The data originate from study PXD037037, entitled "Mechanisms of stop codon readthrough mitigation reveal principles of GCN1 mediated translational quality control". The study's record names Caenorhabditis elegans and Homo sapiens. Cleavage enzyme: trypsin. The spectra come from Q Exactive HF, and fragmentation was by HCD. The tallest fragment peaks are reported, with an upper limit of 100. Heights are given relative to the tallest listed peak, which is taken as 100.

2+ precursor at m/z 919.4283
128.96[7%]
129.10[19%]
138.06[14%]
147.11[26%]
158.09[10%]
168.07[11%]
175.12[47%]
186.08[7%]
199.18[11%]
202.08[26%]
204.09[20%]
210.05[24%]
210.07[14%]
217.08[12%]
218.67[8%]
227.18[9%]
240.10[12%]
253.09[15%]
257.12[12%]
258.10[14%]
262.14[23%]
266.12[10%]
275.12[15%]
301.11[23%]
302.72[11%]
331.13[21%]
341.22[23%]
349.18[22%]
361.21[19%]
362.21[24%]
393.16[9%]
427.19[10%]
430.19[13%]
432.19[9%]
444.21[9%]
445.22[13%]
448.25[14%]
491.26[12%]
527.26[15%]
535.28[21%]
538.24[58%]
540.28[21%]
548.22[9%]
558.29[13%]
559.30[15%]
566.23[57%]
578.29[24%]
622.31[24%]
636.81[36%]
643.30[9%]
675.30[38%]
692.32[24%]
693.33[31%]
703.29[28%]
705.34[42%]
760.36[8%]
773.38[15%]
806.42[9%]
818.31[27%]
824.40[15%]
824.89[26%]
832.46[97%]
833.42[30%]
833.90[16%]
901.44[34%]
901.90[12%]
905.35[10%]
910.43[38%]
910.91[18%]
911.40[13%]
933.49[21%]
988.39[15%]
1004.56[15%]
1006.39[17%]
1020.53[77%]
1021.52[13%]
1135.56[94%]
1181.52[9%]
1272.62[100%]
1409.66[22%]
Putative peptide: GDQQHHDSTPLSSVSSR
ID confidence: 99%
Other possibilities: nothing close
Molecular formula: C73H116N26O30; Backbone bonds with an ion: 12 of 16; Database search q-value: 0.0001; Source protein: RRM domain-containing protein (sup-26, D5MCQ5); Position in protein: 68-84; Organism: Caenorhabditis elegans; Precursor neutral mass: 1836.842 Da
Peak identities: y1-NH3 at 158.09; y1 at 175.12; HD internal at 253.09; QQ internal at 257.12; QH internal at 266.12; HH internal at 275.12; b3 at 301.11; y3 at 349.18; y4 at 448.25; y5 at 535.28; a5 at 538.24; b5-H2O at 548.22; b5 at 566.23; y6 at 622.31; y12 2+ at 636.81; a6 at 675.30; b6 at 703.29; y13 2+ at 705.34; y14-H2O 2+ at 760.36; b7 at 818.31; y15-H2O 2+ at 824.40; y15-NH3 2+ at 824.89; y8 at 832.46; b8 at 905.35; p-H2O 2+ at 910.43; p-NH3 2+ at 910.91; y9 at 933.49; b9-H2O at 988.39; b9 at 1006.39; y10 at 1020.53; y11 at 1135.56; y12 at 1272.62; y13 at 1409.66